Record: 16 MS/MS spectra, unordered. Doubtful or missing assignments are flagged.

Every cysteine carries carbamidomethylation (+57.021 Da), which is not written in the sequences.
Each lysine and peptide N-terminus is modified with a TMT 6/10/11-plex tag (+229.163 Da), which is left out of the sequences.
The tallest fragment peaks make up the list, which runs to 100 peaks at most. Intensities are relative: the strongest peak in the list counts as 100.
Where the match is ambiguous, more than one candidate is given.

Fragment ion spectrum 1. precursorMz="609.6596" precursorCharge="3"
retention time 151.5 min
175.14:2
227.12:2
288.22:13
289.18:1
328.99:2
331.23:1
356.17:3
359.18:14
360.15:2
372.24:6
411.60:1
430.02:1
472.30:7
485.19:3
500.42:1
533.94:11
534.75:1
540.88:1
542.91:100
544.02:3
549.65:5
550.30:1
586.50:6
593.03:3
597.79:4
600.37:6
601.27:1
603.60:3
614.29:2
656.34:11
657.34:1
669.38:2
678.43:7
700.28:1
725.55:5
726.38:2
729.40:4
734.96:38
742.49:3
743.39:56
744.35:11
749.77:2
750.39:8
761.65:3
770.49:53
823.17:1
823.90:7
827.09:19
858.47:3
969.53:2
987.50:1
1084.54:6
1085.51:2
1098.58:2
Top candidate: TPDLSPEEEQLALR
Confidence: confident, 99%
Residues whose order the peaks leave open: P2-L4
Marked peaks: {"288.22": "y(2)+", "359.18": "y(3)+", "472.30": "y(4)+", "600.37": "y(5)+", "729.40": "y(6)+", "858.47": "y(7)+", "987.50": "y(8)+", "1084.54": "y(9)+", "542.91": "y(9)++", "586.50": "y(10)++", "331.23": "b(1)+", "656.34": "b(4)+", "743.39": "b(5)+", "372.24": "b(5)++", "969.53": "b(7)+", "1098.58": "b(8)+", "678.43": "b(10)++", "734.96": "b(11)++", "770.49": "b(12)++", "827.09": "b(13)++", "533.94": "y(9)-H2O++", "603.60": "prec-H2O+++", "360.15": "y(3)+ iso1", "601.27": "y(5)+ iso1", "657.34": "b(4)+ iso1", "744.35": "b(5)+ iso1", "1085.51": "y(9)+ iso1"}

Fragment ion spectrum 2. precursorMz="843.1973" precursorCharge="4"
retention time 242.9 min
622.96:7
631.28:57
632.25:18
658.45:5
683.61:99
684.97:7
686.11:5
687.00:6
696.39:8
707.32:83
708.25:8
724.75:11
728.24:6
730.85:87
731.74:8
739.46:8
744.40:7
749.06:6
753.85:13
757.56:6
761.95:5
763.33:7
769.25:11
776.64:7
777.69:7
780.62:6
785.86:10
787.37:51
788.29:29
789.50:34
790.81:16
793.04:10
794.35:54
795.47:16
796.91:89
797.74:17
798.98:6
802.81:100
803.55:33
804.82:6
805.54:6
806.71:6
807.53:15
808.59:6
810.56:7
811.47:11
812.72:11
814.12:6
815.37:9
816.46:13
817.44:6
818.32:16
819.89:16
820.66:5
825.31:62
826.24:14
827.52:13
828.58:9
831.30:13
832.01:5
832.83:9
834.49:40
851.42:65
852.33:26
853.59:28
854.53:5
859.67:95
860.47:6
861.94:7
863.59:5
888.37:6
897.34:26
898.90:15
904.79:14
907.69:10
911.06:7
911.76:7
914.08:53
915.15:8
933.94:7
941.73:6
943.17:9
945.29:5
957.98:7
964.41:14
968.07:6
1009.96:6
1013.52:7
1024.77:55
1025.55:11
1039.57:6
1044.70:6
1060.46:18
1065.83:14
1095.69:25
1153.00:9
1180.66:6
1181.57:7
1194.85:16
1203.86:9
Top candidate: IAPSFAVESMEDALKAADTIGYPVM(ox)IR
Confidence: confident, 99%
Residues whose order the peaks leave open: I1-A6, V7-A13, L14-K15, P23-R27
Marked peaks: {"631.28": "y(5)+", "794.35": "y(6)+", "851.42": "y(7)+", "964.41": "y(8)+", "1180.66": "y(10)+", "816.46": "b(6)+", "789.50": "b(13)++", "1024.77": "b(15)++", "1095.69": "b(17)++", "1153.00": "b(18)++", "1203.86": "b(19)++", "897.34": "y(14)++ or b(7)-H2O+", "632.25": "y(5)+ iso1", "795.47": "y(6)+ iso1", "817.44": "b(6)+ iso1", "852.33": "y(7)+ iso1"}

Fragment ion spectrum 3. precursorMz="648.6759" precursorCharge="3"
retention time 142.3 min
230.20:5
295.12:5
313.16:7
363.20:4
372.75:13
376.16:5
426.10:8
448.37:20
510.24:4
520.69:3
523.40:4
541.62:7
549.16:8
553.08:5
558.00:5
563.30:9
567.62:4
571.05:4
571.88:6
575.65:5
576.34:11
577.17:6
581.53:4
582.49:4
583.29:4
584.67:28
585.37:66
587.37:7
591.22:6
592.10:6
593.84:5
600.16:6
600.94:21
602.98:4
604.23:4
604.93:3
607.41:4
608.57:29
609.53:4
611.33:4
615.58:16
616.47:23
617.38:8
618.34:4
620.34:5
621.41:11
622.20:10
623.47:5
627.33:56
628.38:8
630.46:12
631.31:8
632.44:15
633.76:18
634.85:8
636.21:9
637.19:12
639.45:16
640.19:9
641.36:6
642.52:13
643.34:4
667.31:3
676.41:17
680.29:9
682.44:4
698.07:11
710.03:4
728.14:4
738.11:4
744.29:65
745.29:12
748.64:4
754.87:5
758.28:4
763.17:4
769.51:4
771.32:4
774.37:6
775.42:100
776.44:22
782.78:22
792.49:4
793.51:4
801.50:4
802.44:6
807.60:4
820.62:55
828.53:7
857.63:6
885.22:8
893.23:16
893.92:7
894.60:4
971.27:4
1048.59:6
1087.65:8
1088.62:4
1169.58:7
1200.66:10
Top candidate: FADIVPTNIPHM(ox)TSR
Confidence: confident, 99%
Residues whose order the peaks leave open: F1-A2, P6-N8, P10-H11, T13-R15
Marked peaks: {"363.20": "y(3)+", "510.24": "y(4)+", "744.29": "y(6)+", "372.75": "y(6)++", "1169.58": "y(10)+", "585.37": "y(10)++", "448.37": "b(2)+", "563.30": "b(3)+", "676.41": "b(4)+", "775.42": "b(5)+", "1087.65": "b(8)+", "1200.66": "b(9)+", "600.94": "b(9)++", "576.34": "y(10)-H2O++", "745.29": "y(6)+ iso1", "776.44": "b(5)+ iso1", "1088.62": "b(8)+ iso1"}

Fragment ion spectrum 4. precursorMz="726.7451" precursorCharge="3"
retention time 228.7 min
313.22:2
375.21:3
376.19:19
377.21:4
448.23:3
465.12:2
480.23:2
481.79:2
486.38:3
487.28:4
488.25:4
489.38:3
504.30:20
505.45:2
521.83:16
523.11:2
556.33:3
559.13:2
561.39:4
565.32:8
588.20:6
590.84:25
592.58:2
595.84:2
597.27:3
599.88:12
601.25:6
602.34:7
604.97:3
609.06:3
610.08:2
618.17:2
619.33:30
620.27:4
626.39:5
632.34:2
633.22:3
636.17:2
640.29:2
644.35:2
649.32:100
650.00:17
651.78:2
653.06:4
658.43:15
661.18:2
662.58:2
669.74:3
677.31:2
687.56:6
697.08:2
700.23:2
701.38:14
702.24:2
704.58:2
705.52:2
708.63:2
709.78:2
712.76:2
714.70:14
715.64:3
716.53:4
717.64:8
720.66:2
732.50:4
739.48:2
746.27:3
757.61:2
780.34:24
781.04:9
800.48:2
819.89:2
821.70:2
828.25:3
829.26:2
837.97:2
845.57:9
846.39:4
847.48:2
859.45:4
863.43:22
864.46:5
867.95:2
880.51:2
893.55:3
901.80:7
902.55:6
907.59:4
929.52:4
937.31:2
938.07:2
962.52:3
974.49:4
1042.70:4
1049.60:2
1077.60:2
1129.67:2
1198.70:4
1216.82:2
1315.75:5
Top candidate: GTTVLPMLSSVMLDQK
Confidence: confident, 99%
Residues whose order the peaks leave open: G1-T3, V4-L5, P6-M7
Marked peaks: {"376.19": "y(1)+", "504.30": "y(2)+", "619.33": "y(3)+", "732.50": "y(4)+", "863.43": "y(5)+", "962.52": "y(6)+", "845.57": "y(13)++", "701.38": "b(5)+", "929.52": "b(7)+", "1042.70": "b(8)+", "521.83": "b(8)++", "565.32": "b(9)++", "1315.75": "b(11)+", "658.43": "b(11)++", "487.28": "y(2)-NH3+", "599.88": "b(10)-H2O++", "649.32": "b(11)-H2O++", "714.70": "b(12)-H2O++", "780.34": "b(13)++ or b(6)-H2O+", "377.21": "y(1)+ iso1", "505.45": "y(2)+ iso1", "620.27": "y(3)+ iso1", "702.24": "b(5)+ iso1", "864.46": "y(5)+ iso1"}

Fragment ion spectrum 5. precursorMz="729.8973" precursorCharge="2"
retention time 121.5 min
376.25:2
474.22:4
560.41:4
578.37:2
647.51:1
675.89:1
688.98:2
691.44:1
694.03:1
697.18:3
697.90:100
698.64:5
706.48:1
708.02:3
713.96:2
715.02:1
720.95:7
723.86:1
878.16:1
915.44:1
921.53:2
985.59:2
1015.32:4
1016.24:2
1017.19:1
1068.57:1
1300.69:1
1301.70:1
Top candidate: EDM(ox)FITTK
Confidence: probable, 90%
Residues whose order the peaks leave open: E1-D2, M3-I5
Marked peaks: {"376.25": "y(1)+", "578.37": "y(3)+", "985.59": "y(6)+", "474.22": "b(2)+", "560.41": "y(3)-H2O+", "720.95": "prec-H2O++"}

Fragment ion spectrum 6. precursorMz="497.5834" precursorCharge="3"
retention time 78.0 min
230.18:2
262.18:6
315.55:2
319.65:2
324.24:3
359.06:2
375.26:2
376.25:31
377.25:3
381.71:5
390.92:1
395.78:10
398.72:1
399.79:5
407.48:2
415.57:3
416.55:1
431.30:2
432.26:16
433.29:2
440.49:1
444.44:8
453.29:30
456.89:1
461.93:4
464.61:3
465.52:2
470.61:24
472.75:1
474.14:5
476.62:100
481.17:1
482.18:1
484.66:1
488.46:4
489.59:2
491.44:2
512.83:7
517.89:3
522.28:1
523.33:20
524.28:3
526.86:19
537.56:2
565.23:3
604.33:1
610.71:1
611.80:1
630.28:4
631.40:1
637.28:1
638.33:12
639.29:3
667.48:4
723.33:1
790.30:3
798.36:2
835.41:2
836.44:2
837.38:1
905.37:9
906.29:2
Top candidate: ERDAEQSSSPR
Confidence: possible, 45%
Close rivals: none of these (possible, 55%)
Marked peaks: {"790.30": "y(7)+", "395.78": "y(7)++", "431.30": "y(8)++", "630.28": "b(3)+", "523.33": "b(7)++", "470.61": "b(6)-H2O++", "631.40": "b(3)+ iso1"}

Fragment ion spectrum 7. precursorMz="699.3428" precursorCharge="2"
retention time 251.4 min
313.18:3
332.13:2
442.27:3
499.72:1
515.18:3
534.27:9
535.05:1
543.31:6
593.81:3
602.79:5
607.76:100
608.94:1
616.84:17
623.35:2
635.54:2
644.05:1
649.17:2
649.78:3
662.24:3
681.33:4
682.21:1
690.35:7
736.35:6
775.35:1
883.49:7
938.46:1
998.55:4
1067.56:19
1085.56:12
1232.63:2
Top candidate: unassigned

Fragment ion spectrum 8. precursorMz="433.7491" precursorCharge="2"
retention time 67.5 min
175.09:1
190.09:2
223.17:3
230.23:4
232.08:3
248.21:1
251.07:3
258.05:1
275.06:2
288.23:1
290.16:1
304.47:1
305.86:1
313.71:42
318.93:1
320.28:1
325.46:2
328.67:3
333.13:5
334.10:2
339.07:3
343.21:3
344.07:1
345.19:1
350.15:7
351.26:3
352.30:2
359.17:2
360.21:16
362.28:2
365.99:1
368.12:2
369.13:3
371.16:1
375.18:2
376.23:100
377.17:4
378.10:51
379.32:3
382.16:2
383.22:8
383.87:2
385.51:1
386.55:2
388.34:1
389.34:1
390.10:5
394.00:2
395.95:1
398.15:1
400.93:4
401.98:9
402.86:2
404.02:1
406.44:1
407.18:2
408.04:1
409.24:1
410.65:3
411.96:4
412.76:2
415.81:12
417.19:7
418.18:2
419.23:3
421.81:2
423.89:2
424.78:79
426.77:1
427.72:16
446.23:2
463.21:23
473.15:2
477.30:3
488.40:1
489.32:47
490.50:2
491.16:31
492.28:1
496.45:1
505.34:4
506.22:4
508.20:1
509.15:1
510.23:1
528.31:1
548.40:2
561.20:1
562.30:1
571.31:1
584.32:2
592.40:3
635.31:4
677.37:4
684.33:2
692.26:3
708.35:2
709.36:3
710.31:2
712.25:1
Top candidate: not identified

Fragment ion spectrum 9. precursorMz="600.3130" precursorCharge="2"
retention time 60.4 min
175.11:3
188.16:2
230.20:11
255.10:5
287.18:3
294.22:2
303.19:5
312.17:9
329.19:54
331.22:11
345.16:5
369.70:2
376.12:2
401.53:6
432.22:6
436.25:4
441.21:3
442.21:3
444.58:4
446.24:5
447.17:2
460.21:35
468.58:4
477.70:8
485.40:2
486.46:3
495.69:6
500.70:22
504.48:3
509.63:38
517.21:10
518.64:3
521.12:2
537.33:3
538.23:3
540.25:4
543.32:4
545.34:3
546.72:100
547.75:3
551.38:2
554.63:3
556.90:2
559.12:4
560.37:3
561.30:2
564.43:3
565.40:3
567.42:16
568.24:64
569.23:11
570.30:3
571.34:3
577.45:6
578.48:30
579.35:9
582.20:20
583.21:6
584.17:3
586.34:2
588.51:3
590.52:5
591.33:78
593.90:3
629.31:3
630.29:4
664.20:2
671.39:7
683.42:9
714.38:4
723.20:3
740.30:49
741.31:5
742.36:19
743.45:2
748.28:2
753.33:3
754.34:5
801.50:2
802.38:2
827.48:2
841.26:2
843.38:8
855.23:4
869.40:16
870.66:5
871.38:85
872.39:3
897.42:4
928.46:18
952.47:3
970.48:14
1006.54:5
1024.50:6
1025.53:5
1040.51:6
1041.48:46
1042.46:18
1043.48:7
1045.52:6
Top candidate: unidentified

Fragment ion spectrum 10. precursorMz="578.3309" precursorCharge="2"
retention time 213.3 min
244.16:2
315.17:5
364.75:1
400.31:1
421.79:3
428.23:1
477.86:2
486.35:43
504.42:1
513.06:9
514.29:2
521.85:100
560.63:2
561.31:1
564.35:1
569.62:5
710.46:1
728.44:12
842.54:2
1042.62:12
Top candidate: not identified

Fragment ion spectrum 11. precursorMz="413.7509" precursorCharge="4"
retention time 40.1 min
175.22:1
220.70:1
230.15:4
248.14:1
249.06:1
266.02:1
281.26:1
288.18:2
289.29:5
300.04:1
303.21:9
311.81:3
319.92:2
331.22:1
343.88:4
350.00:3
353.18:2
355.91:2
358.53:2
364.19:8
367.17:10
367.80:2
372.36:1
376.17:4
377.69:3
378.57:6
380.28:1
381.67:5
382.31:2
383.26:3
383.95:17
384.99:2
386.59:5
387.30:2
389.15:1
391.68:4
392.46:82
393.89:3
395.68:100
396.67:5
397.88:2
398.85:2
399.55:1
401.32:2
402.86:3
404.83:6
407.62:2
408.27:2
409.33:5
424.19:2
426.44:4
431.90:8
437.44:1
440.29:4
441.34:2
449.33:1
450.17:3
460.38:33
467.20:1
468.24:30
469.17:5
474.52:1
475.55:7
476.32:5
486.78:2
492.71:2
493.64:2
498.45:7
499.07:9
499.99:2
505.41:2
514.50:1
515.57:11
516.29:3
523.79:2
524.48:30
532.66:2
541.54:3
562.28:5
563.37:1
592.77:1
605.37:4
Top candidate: none found

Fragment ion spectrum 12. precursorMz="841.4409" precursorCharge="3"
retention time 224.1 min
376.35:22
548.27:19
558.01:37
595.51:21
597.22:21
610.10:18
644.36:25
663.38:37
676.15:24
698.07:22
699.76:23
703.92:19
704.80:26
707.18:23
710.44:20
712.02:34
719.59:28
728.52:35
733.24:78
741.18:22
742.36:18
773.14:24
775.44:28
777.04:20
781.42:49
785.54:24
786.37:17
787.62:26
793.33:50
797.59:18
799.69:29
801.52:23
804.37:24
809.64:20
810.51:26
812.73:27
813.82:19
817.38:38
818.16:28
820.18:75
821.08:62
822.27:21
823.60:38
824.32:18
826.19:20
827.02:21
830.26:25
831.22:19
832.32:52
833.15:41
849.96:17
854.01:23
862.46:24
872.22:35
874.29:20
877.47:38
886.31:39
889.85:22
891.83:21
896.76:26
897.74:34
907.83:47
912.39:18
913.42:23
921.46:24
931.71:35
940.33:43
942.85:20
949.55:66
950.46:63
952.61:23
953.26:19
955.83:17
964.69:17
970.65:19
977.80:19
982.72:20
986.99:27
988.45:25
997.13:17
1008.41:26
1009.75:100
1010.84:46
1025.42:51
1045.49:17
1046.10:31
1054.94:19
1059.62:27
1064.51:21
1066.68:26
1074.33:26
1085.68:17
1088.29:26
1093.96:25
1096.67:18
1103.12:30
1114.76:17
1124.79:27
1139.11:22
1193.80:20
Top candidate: YDDGVGLPFQSQPDLIGDK
Confidence: possible, 40%
Close rivals: none of these (possible, 60%)
Marked peaks: {"376.35": "y(1)+", "548.27": "y(3)+", "1114.76": "y(8)+", "558.01": "y(8)++", "787.62": "y(12)++", "949.55": "b(7)+", "817.38": "b(13)++", "931.71": "b(15)++", "1074.33": "b(18)++"}

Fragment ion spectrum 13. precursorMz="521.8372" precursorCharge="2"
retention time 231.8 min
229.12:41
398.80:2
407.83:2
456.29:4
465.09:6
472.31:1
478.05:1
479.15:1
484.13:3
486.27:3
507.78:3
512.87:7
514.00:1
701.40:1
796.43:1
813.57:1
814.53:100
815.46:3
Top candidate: not identified

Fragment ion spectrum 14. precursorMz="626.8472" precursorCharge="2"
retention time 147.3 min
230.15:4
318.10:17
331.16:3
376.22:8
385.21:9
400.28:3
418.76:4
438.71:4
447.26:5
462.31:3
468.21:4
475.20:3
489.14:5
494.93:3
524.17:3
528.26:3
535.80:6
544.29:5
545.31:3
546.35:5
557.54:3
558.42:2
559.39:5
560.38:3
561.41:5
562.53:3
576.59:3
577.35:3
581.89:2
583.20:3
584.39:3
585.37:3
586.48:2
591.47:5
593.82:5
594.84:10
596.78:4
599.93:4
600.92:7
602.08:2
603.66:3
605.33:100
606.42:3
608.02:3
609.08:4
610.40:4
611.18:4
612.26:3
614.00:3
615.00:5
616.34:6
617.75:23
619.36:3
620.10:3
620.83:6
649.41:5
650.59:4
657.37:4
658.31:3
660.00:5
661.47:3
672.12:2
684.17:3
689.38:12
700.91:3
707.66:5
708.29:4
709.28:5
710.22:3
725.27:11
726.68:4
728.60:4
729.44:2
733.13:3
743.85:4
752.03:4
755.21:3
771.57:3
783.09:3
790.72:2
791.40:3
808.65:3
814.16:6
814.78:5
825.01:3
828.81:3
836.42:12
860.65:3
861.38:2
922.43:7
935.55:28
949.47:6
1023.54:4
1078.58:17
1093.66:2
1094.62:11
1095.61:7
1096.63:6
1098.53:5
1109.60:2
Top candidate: TMVQFLER
Confidence: probable, 90%
Residues whose order the peaks leave open: V3-Q4
Marked peaks: {"791.40": "y(6)+", "922.43": "y(7)+", "331.16": "b(1)+", "462.31": "b(2)+", "689.38": "b(4)+", "836.42": "b(5)+", "949.47": "b(6)+", "1078.58": "b(7)+", "617.75": "prec-H2O++"}

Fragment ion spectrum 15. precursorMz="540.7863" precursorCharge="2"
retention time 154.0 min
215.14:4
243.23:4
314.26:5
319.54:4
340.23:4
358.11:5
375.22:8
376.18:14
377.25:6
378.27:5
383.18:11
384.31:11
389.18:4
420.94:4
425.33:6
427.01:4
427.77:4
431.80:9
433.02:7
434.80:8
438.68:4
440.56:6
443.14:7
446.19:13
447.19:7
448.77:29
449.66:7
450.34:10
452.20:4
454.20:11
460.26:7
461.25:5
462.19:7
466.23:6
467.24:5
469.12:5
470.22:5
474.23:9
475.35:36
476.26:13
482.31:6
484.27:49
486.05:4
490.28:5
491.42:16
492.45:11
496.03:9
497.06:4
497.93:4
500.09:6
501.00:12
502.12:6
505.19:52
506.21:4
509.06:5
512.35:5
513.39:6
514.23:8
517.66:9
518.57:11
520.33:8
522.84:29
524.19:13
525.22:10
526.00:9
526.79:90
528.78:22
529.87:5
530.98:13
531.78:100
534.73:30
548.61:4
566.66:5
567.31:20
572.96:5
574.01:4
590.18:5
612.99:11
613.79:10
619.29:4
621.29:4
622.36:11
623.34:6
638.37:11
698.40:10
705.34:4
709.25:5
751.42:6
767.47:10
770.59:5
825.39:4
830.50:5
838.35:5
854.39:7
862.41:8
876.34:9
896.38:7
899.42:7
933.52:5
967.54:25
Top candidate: unidentified

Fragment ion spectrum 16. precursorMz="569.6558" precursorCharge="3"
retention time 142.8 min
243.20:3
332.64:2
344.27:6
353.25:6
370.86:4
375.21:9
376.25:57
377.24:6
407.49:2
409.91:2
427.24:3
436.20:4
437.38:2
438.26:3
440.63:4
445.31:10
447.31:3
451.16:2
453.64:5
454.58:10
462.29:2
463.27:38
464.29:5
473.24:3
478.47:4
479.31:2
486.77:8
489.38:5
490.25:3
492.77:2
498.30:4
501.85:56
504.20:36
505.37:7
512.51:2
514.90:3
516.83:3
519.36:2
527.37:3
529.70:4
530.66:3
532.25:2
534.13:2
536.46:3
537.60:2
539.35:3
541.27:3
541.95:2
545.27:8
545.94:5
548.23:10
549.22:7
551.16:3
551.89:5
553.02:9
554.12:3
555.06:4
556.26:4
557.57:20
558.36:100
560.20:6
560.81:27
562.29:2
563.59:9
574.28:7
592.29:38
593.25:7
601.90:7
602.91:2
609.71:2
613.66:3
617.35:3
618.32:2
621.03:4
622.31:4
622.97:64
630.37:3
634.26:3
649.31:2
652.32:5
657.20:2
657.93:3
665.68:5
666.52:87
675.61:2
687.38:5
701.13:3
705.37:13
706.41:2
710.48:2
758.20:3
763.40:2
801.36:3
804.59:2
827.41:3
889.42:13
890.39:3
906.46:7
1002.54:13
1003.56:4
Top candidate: AESDGSLLLESK
Confidence: probable, 90%
Residues whose order the peaks leave open: A1-L7
Marked peaks: {"376.25": "y(1)+", "463.27": "y(2)+", "592.29": "y(3)+", "705.37": "y(4)+", "889.42": "b(7)+", "1002.54": "b(8)+", "501.85": "b(8)++", "558.36": "b(9)++", "622.97": "b(10)++", "666.52": "b(11)++", "574.28": "y(3)-H2O+", "687.38": "y(4)-H2O+", "445.31": "b(7)++ or y(2)-H2O+", "563.59": "prec-H2O+++", "377.24": "y(1)+ iso1", "464.29": "y(2)+ iso1", "593.25": "y(3)+ iso1", "706.41": "y(4)+ iso1", "890.39": "b(7)+ iso1", "1003.56": "b(8)+ iso1"}

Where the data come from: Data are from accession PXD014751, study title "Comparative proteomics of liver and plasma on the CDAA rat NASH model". Material from Rattus norvegicus was analysed. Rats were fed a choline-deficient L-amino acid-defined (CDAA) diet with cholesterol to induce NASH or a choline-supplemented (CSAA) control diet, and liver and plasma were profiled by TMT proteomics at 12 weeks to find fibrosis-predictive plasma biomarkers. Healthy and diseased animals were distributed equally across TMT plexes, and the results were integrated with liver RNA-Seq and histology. Recorded for this sample: strain: Han Wistar (RjHan:WI); time: 12 weeks on diet; diet: CDAA and CSAA animals mixed in one TMT plex. Enzymatic digestion was performed using trypsin. Acquisition details: instrument Orbitrap Fusion Lumos, fragmentation CID. Fragments were measured at unit resolution, so match them within 0.5 m/z.